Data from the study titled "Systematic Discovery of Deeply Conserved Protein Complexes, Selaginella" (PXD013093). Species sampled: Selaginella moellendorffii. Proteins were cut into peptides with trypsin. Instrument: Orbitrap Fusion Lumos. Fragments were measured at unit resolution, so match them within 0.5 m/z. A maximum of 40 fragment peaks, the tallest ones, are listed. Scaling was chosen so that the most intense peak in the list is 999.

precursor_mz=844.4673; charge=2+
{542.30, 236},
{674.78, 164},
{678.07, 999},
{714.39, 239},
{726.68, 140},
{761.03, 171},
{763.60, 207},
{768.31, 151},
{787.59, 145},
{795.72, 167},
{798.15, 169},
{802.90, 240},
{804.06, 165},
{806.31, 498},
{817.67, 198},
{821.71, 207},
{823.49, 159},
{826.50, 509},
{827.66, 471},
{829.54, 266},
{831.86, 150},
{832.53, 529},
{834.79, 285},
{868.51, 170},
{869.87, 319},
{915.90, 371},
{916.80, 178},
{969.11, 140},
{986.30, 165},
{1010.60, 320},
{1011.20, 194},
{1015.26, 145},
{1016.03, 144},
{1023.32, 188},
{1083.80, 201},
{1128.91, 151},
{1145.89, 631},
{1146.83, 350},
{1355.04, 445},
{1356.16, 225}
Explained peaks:
787.59  y7
1355.04  y12
678.07  y12++
542.30  b5-H2O
1356.16  y12 iso1
Candidates, best first:
1. SFVPEIVELLADSIR | 90%
PTMs: none
Formula: C77H126N18O24
Explained intensity: 19%
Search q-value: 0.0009
From protein: Alpha-MPP (SELMODRAFT_448827, D8TAH5)
Protein positions: 175-189
Observed mass: 1686.920 Da